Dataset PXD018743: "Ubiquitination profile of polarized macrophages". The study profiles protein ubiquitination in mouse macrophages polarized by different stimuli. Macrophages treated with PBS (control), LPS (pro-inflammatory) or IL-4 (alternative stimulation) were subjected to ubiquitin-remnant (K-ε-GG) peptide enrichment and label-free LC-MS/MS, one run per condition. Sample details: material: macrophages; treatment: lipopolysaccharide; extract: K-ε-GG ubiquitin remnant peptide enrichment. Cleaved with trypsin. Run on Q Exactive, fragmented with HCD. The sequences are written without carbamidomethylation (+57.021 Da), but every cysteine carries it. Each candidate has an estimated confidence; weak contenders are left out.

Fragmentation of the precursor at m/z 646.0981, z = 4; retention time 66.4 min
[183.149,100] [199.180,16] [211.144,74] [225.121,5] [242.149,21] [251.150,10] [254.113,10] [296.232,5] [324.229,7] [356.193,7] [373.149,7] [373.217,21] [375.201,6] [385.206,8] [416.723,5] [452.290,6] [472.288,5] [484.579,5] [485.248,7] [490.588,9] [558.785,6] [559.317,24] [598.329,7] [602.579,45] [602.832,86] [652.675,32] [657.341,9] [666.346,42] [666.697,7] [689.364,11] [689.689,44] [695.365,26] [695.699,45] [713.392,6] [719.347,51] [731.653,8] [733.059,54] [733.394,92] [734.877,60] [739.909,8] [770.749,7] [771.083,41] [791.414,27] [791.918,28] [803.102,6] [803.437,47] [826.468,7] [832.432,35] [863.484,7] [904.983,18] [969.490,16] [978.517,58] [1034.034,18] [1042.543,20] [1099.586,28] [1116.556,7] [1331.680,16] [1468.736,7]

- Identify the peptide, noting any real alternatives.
  SSPLIQFNLLHSKFHLCSVPTR, probability 99%

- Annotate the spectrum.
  {"183.149": "internal-PL-CO", "211.144": "internal-PL", "242.149": "internal-IQ", "251.150": "internal-LH", "254.113": "b3-H2O", "324.229": "internal-PLI", "356.193": "y3-NH3", "373.217": "y3", "375.201": "internal-FNL", "385.206": "b4", "416.723": "y7^2", "472.288": "y4", "485.248": "y8^2", "558.785": "y9^2", "559.317": "y5", "602.579": "y20^4", "602.832": "y20^4 M+1", "652.675": "y16^3", "657.341": "y11-H2O^2", "666.346": "y11^2", "695.365": "y17^3", "695.699": "y17^3 M+1", "713.392": "internal-PLIQFN", "719.347": "y6", "733.059": "y18^3", "733.394": "y18^3 M+1", "734.877": "y12^2", "770.749": "y19^3", "791.414": "y13^2", "791.918": "y13^2 M+1", "832.432": "y7", "904.983": "y15^2", "969.490": "y8", "978.517": "y16^2", "1034.034": "y17-NH3^2", "1042.543": "y17^2", "1116.556": "y9", "1331.680": "y11", "1468.736": "y12"}